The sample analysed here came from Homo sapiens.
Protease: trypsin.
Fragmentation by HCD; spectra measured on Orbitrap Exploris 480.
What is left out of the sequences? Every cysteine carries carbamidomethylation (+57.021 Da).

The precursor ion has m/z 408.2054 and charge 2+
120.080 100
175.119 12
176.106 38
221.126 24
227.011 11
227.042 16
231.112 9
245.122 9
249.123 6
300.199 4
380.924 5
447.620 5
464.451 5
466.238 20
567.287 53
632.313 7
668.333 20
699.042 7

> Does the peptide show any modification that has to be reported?
None to report.

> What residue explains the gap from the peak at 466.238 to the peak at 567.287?
With a residue mass of 101.048, threonine (T) matches the gap of 101.049.

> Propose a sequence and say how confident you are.
FTTGFSR 99%

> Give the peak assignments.
  120.080 immonium F
  175.119 y1
  221.126 a2
  231.112 b2-H2O
  245.122 y2-NH3
  249.123 b2
  466.238 y4
  567.287 y5
  668.333 y6

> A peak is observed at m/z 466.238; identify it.
Identity of m/z 466.238: y4 - the last 4 residues (GFSR), charge 1+.

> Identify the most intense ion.
At m/z 120.080: immonium F, corresponding to the immonium ion of phenylalanine.

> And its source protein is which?
Coronin-1C (CORO1C, Q9ULV4), residues 233 to 239; the same sequence is also encoded elsewhere (other genes: 1).

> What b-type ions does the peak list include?
b2.